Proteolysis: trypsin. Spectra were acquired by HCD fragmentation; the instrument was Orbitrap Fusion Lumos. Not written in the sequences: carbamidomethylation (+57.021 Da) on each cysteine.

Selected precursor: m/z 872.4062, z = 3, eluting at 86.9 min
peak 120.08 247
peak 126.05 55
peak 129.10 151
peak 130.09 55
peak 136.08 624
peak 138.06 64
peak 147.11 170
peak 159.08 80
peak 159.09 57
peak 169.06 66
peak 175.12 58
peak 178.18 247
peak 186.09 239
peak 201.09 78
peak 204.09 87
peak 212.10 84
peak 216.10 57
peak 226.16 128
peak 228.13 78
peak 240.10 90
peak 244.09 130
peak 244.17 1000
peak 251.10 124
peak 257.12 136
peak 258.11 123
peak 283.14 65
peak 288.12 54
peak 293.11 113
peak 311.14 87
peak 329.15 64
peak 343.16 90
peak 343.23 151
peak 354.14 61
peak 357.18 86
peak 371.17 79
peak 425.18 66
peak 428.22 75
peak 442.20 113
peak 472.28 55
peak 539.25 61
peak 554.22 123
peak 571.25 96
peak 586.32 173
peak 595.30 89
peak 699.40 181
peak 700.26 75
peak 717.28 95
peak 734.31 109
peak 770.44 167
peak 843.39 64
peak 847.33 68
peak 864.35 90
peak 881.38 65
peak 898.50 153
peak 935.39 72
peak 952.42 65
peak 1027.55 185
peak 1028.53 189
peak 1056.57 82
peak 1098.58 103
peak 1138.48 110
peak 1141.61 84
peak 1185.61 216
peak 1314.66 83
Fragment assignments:
147.11 → y1+ +K
244.17 → y2+ +P
343.23 → y3+ +V
472.28 → y4+ +E
586.32 → y5+ +N
699.40 → y6+ +L
770.44 → y7+ +A
898.50 → y8+ +Q
1027.55 → y9+ +E
1098.58 → y10+ +A
1185.61 → y11+ +S
1314.66 → y12+ +E
186.09 → b2+ +AN
257.12 → b3+ +A
371.17 → b4+ +N
442.20 → b5+ +A
571.25 → b6+ +E
734.31 → b7+ +Y
881.38 → b8+ +F
952.42 → b9+ +A
1138.48 → b11+ +AD
129.10 → y1-H2O+
130.09 → y1-NH3+
226.16 → y2-H2O+
169.06 → b2-NH3+
240.10 → b3-NH3+
354.14 → b4-NH3+
425.18 → b5-NH3+
554.22 → b6-NH3+
717.28 → b7-NH3+
864.35 → b8-NH3+
935.39 → b9-NH3+
159.08 → internal SA
201.09 → internal AE
216.10 → internal NE-CO
228.13 → internal LN
244.09 → internal NE
258.11 → internal EQ
283.14 → internal YF-CO
288.12 → internal ESA
293.11 → internal EY
311.14 → internal YF
329.15 → internal AEQ
343.16 → internal NEV
357.18 → internal LNE
428.22 → internal ALNE
120.08 → imm F
136.08 → imm Y
Ranked matches: {"ANANAEYFAADYESAEQALNEVPK": "very high, 98%"}
Calculated mass: 2614.1823 Da
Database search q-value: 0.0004
Measured neutral mass: 2614.197 Da
Cleavage: one end was not made by the enzyme
Order taken from the database: A1-N2, A10-D11